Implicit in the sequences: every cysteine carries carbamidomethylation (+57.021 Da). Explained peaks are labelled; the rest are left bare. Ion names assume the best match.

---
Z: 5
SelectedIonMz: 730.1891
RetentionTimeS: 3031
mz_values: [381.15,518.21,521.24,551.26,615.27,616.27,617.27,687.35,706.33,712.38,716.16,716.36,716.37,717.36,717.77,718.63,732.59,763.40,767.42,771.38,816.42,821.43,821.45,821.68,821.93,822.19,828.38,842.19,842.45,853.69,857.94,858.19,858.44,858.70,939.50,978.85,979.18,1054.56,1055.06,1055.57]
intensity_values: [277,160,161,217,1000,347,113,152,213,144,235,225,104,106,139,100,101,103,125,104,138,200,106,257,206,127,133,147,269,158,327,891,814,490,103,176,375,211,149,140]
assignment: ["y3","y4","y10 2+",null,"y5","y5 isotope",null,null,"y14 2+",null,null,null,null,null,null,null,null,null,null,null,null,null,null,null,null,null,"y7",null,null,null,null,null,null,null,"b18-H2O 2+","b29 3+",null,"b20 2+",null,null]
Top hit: AFM[Oxidation]DTGLARVTTGARIFAVLKGVVDGGVNVPHSM[Oxidation]K, probability 0.90
Modified residues: oxidation on M3 and oxidation on M34
Formula: C160H264N46O47S2
Precursor error: -0.9 ppm
Matched intensity: 29%
Cleavages seen: 8 of 34
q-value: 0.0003
Measured neutral mass: 3645.909 Da

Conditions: Sample origin: Euglena gracilis. enzyme=trypsin. Low-resolution MS/MS; allow 0.5 m/z on fragment masses.